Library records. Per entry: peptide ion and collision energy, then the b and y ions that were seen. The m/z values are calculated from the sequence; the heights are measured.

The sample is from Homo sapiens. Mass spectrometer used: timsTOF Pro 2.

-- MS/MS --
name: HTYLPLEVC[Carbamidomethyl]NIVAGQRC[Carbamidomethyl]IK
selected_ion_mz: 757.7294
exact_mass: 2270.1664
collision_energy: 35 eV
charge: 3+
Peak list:
peak(130.602, 6) = y2^2;
peak(239.114, 81) = b2;
peak(402.177, 85) = b3;
peak(515.261, 61) = b4;
peak(557.273, 66) = b9^2;
peak(614.295, 100) = b10^2;
peak(670.837, 76) = b11^2;
peak(725.398, 41) = b6;
peak(761.409, 33) = y6;
peak(773.895, 59) = y13^2;
peak(830.437, 51) = y14^2;
peak(832.446, 25) = y7;
peak(854.441, 56) = b7;
peak(878.964, 91) = y15^2;
peak(926.480, 49) = b16^2;
peak(931.514, 61) = y8;
peak(953.509, 27) = b8;
peak(1006.496, 69) = b17^2;
peak(1017.037, 64) = y17^2;
peak(1044.598, 54) = y9;
peak(1063.038, 61) = b18^2;
peak(1067.561, 64) = y18^2;
peak(1113.540, 84) = b9;
peak(1227.583, 59) = b10;
peak(1318.672, 8) = y11

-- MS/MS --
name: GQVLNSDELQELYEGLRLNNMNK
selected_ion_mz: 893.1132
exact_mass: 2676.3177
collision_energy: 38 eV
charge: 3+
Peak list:
peak(261.156, 58) = y2;
peak(285.156, 60) = b3;
peak(398.240, 55) = b4;
peak(512.283, 66) = b5;
peak(530.290, 81) = y9^2;
peak(599.315, 32) = b6;
peak(797.406, 41) = y13^2;
peak(861.436, 42) = y14^2;
peak(917.978, 65) = y15^2;
peak(956.468, 79) = b9;
peak(982.499, 62) = y16^2;
peak(1040.012, 99) = y17^2;
peak(1083.528, 100) = y18^2;
peak(1084.527, 51) = b10;
peak(1140.550, 62) = y19^2;
peak(1188.615, 38) = y10;
peak(1197.092, 81) = y20^2;
peak(1246.626, 45) = y21^2;
peak(1351.679, 6) = y11

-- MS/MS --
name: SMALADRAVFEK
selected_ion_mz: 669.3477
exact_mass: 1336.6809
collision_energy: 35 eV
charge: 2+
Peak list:
peak(403.201, 100) = b4;
peak(423.224, 91) = y3;
peak(474.238, 51) = b5;
peak(745.366, 62) = b7;
peak(749.430, 68) = y6;
peak(816.403, 78) = b8;
peak(935.495, 55) = y8;
peak(1048.579, 49) = y9;
peak(1062.540, 46) = b10;
peak(1119.616, 53) = y10

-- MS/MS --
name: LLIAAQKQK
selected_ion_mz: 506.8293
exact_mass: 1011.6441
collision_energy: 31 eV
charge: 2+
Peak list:
peak(227.175, 32) = b2;
peak(340.259, 70) = b3;
peak(403.266, 26) = y3;
peak(482.334, 26) = b5;
peak(531.325, 30) = y4;
peak(602.362, 69) = y5;
peak(673.399, 71) = y6;
peak(786.483, 100) = y7;
peak(866.546, 35) = b8;
peak(899.567, 15) = y8

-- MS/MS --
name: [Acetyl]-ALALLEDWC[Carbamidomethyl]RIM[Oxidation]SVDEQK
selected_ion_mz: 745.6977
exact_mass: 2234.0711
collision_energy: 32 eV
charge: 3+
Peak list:
peak(227.139, 50) = b2;
peak(298.176, 68) = b3;
peak(404.214, 46) = y3;
peak(411.260, 100) = b4;
peak(519.241, 20) = y4;
peak(524.344, 36) = b5;
peak(561.285, 56) = y9^2;
peak(618.309, 22) = y5;
peak(641.300, 38) = y10^2;
peak(653.387, 32) = b6;
peak(705.341, 49) = y6;
peak(734.340, 60) = y11^2;
peak(768.414, 33) = b7;
peak(791.853, 50) = y12^2;
peak(852.377, 8) = y7;
peak(856.374, 60) = y13^2;
peak(912.916, 49) = y14^2;
peak(954.493, 4) = b8;
peak(965.461, 35) = y8;
peak(969.458, 71) = y15^2;
peak(1004.977, 58) = y16^2;
peak(1114.524, 30) = b9

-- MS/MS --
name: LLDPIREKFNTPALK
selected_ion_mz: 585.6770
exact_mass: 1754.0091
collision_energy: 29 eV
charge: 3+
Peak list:
peak(342.202, 23) = b3;
peak(419.245, 6) = b7^2;
peak(524.295, 30) = y9^2;
peak(529.334, 27) = y5;
peak(556.827, 46) = b9^2;
peak(643.377, 17) = y6;
peak(658.888, 31) = y11^2;
peak(664.372, 33) = b11^2;
peak(707.414, 100) = y12^2;
peak(708.440, 26) = b6;
peak(712.898, 62) = b12^2;
peak(764.928, 36) = y13^2;
peak(790.446, 15) = y7;
peak(821.470, 40) = y14^2;
peak(837.483, 21) = b7;
peak(1047.583, 21) = y9

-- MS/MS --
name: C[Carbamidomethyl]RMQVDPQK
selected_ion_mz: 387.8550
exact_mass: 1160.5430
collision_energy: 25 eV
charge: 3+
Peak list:
peak(244.129, 23) = y4^2;
peak(275.171, 28) = y2;
peak(317.139, 50) = b2;
peak(372.224, 27) = y3;
peak(444.197, 38) = b7^2;
peak(448.180, 100) = b3;
peak(487.251, 27) = y4;
peak(576.238, 43) = b4;
peak(586.320, 32) = y5;
peak(675.307, 31) = b5;
peak(790.333, 28) = b6

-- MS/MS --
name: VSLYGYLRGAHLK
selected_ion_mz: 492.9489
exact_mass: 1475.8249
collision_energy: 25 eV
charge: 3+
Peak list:
peak(260.197, 13) = y2;
peak(300.192, 28) = b3;
peak(397.753, 24) = y7^2;
peak(479.285, 19) = y8^2;
peak(507.796, 32) = y9^2;
peak(525.314, 20) = y5;
peak(589.327, 47) = y10^2;
peak(645.870, 50) = y11^2;
peak(681.415, 13) = y6;
peak(689.385, 100) = y12^2;
peak(794.500, 4) = y7;
peak(1014.584, 13) = y9;
peak(1217.643, 16) = b11

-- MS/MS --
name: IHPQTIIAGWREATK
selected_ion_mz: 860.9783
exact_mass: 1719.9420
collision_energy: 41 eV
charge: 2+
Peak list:
peak(251.150, 100) = b2;
peak(319.198, 71) = y3;
peak(476.262, 29) = b4;
peak(577.309, 60) = b5;
peak(604.341, 19) = y5;
peak(690.393, 19) = b6;
peak(803.477, 36) = b7;
peak(847.442, 41) = y7;
peak(874.515, 43) = b8;
peak(918.479, 28) = y8;
peak(1031.563, 20) = y9;
peak(1144.647, 14) = y10;
peak(1245.695, 44) = y11;
peak(1470.806, 50) = y13;
peak(1473.796, 27) = b13